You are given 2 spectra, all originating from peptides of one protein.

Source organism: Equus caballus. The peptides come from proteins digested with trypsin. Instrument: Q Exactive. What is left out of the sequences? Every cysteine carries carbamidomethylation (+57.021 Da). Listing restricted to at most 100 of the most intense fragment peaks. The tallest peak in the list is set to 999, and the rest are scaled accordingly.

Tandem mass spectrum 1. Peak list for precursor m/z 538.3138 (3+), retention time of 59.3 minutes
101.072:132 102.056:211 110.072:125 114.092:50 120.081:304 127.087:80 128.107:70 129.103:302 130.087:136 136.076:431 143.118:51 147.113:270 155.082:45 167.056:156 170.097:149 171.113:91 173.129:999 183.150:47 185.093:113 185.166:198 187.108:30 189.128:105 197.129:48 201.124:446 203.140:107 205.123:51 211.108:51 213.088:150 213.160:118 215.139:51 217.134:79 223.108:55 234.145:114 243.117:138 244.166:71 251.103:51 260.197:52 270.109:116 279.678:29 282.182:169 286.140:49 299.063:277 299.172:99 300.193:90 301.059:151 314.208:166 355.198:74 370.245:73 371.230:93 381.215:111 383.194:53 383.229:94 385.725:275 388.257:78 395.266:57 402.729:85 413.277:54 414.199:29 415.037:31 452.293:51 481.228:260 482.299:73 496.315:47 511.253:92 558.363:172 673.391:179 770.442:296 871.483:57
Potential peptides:
  TVIVSIETPDGIQIK (prob. 99%)
Peak identities:
Imm-Q 101.072
Imm-E 102.056
y1-H2O 129.103
y1-NH3 130.087
y1 147.113
a2 173.129
b2 201.124
y2 260.197
internal PDG 270.109
internal IVS-H2O 282.182
internal DGI 286.140
internal GIQ 299.172
internal IVS 300.193
b3 314.208
y3-H2O 370.245
y3-NH3 371.230
internal PDGI 383.194
y7++ 385.725
y3 388.257
b4-H2O 395.266
b4 413.277
internal DGIQ 414.199
b5-H2O 482.299
internal PDGIQ 511.253
y5 558.363
y6 673.391
y7 770.442
y8 871.483

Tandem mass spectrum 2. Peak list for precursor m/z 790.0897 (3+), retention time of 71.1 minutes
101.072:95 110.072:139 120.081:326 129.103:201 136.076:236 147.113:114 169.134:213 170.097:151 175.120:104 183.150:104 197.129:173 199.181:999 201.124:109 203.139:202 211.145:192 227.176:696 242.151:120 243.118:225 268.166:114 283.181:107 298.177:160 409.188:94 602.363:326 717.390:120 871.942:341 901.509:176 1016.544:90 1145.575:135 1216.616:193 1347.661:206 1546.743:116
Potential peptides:
  ILLQGTPVAQMAEDAIDGERLK (prob. 99%)
Peak identities:
Imm-Q 101.072
y1-H2O 129.103
y1 147.113
internal PV-CO 169.134
internal PV 197.129
a2 199.181
b2 227.176
internal LQ 242.151
internal PVA 268.166
internal TPV 298.177
y5 602.363
y6 717.390
y16++ 871.942
y8 901.509
y9 1016.544
y10 1145.575
y11 1216.616
y12 1347.661
y14 1546.743

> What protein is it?
Complement C3 (C3, A0A9L0RG95).